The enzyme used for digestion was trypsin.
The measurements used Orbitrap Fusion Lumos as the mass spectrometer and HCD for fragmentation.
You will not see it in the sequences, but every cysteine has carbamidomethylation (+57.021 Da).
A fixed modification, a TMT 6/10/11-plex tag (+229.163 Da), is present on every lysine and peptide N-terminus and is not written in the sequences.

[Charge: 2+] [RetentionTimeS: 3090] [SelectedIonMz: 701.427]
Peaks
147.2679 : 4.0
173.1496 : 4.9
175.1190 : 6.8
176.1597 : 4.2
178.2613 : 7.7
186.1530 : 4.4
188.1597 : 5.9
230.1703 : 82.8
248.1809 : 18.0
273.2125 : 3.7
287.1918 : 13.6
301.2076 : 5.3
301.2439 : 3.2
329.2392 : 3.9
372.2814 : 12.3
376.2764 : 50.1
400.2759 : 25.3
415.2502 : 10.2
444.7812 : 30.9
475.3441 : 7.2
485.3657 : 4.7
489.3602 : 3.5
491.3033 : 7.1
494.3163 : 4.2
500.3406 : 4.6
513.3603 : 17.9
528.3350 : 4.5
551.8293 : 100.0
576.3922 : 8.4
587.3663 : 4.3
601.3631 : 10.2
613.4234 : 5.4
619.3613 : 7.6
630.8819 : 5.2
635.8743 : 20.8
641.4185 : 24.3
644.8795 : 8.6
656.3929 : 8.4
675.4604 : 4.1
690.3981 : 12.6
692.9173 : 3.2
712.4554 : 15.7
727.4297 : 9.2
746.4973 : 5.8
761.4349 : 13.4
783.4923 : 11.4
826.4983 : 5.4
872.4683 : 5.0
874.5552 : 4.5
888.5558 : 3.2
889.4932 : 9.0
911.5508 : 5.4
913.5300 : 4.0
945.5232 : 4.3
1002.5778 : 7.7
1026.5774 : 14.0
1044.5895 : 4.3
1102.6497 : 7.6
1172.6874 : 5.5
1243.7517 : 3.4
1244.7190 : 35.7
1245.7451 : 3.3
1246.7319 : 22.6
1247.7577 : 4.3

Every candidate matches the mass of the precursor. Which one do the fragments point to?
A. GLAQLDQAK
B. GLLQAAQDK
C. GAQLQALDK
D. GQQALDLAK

(B)

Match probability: 99%
Matched peaks: whole tag = 230.1703, b1 = 287.1918, a2 = 372.2814, y1 = 376.2764, b2 = 400.2759, a3 = 485.3657, y2 = 491.3033, b3 = 513.3603, a4 = 613.4234, y3 = 619.3613, b4 = 641.4185, y4 = 690.3981, prec-NH3^2 = 692.9173, b5 = 712.4554, y5 = 761.4349, b6 = 783.4923, y6-NH3 = 872.4683, y6 = 889.4932, b7 = 911.5508, y7 = 1002.5778, b8 = 1026.5774